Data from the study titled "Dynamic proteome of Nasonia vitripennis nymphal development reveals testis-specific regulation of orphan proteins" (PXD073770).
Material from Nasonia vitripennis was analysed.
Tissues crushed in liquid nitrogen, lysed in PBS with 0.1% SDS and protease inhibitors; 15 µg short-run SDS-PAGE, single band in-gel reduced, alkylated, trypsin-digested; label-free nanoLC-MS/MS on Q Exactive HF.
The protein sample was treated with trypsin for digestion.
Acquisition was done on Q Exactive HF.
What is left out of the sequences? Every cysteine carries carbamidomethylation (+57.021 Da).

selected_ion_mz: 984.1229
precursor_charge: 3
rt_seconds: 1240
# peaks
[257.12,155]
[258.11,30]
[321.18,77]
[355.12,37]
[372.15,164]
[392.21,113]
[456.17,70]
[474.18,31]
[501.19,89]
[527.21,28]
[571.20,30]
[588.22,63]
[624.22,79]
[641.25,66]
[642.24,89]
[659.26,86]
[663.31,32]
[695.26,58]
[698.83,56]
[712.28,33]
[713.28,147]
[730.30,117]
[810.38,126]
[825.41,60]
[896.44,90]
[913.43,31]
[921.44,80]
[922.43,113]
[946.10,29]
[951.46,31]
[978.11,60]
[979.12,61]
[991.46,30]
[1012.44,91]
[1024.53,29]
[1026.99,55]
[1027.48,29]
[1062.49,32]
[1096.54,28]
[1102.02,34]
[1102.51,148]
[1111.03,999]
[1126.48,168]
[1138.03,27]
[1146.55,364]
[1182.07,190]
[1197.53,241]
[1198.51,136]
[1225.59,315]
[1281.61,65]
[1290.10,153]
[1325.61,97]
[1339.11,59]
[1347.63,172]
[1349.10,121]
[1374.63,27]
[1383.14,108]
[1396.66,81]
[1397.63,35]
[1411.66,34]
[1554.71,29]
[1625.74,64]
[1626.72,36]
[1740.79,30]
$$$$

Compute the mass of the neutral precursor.
Subtract 1.00728 from the m/z and multiply the result by 3: 2949.347 Da.

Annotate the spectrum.
y3 +SSK at 321.18; y4 +A at 392.21; y8 at 810.38; y10 +SD at 1012.44; y11 +N at 1126.48; y12 +A at 1197.53; y13 +K at 1325.61; y13 2+ at 663.31; y14 +A at 1396.66; y14 2+ at 698.83; y19 2+ at 991.46; y20 2+ +A at 1026.99; y21 2+ +A at 1062.49; y22 2+ +P at 1111.03; y23 2+ +A at 1146.55; y24 2+ +A at 1182.07; y25 2+ +S at 1225.59; y26 2+ +E at 1290.10; y27 2+ +D at 1347.63; y28 2+ +A at 1383.14; y28 3+ at 922.43; y29 3+ +A at 946.10; b3 +NAA at 257.12; b4 +D at 372.15; b5 +E at 501.19; b6 +S at 588.22; b7 +A at 659.26; b8 +A at 730.30; b16 at 1554.71; b17 +A at 1625.74; y22-H2O 2+ at 1102.02; y22-NH3 2+ at 1102.51; y23-NH3 2+ at 1138.03; y26-NH3 2+ at 1281.61; y27-NH3 2+ at 1339.11; y28-NH3 2+ at 1374.63; b4-NH3 at 355.12; b6-NH3 at 571.20; b7-H2O at 641.25; b7-NH3 at 642.24; b8-H2O at 712.28; b8-NH3 at 713.28; precursor-H2O 3+ at 978.11; int(AAD) at 258.11

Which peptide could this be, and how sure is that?
#1 NAADESAAPAANKDEVAKANSDSTTEASSK 0.99